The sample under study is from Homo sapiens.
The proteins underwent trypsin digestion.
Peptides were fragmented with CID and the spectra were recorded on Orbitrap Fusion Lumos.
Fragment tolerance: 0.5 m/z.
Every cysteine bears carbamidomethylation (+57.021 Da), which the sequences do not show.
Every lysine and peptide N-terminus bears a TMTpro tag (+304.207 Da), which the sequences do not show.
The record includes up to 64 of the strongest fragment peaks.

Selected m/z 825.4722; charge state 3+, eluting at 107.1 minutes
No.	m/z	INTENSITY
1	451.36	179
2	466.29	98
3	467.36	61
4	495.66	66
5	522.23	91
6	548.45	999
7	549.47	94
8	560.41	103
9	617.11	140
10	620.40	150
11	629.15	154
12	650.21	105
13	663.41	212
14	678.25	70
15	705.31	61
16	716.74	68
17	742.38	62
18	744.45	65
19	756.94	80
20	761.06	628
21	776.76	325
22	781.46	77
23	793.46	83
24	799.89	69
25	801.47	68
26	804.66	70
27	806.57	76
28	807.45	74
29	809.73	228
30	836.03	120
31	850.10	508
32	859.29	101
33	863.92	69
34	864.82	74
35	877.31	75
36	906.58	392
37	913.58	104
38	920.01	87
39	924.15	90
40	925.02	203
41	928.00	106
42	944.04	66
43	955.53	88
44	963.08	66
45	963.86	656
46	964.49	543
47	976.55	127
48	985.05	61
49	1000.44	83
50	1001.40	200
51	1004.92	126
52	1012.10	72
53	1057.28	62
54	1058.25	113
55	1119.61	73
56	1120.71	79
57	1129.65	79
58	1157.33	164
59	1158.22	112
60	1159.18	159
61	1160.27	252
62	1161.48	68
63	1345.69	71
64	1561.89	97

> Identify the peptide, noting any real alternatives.
SLDLSGLELLSEHLDPK
Match probability: 99%

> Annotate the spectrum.
451.36 is y1, 548.45 is y2, 663.41 is y3, 776.76 is y4, 913.58 is y5, 1129.65 is y7, 928.00 is y14++, 620.40 is b3, 1119.61 is b8, 560.41 is b8++, 617.11 is b9++, 1345.69 is b10, 1561.89 is b12, 781.46 is b12++, 850.10 is b13++, 906.58 is b14++, 963.86 is b15++, 976.55 is y15-H2O++, 549.47 is y2 isotope

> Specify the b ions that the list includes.
b3, b8, b9, b10, b12, b13, b14 and b15.

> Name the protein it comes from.
Leucine-rich repeat and WD repeat-containing protein 1 (LRWD1, Q9UFC0), residues 25 to 41.